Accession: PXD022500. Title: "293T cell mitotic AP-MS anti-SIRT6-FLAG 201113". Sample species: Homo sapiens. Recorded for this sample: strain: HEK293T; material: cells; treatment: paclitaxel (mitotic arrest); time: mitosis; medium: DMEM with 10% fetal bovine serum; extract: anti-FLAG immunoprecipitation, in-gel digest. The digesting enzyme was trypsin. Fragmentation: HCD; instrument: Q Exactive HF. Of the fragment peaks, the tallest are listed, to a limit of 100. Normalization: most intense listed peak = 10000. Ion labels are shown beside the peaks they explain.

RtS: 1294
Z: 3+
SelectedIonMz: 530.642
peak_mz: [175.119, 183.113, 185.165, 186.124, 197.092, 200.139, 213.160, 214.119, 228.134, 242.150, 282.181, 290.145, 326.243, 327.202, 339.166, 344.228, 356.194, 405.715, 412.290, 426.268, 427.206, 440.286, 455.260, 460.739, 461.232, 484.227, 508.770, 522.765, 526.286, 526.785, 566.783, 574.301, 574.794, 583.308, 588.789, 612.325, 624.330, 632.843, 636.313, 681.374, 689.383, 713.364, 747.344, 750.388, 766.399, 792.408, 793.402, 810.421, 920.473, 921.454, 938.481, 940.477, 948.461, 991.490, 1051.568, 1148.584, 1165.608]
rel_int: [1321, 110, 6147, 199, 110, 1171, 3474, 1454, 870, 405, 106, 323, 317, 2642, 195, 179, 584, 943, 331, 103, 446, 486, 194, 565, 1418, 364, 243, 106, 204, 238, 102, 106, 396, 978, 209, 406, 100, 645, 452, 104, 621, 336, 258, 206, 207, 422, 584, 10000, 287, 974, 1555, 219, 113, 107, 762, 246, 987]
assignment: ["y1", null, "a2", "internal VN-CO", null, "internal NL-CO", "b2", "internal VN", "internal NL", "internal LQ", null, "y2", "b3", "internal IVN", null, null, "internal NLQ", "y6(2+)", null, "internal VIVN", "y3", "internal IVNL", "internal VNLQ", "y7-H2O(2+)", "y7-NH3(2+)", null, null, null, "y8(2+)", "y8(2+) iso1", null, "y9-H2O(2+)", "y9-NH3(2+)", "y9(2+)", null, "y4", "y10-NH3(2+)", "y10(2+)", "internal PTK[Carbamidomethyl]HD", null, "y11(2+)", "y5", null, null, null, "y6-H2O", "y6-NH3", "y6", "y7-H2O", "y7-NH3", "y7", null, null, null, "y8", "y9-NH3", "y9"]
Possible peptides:
#1 LVIVNLQPTK[Carbamidomethyl]HDR (prob. 45%)
#2 LVIVNLQPTKH[Carbamidomethyl]DR (prob. 25%)
Too few site-determining ions to place the modification firmly.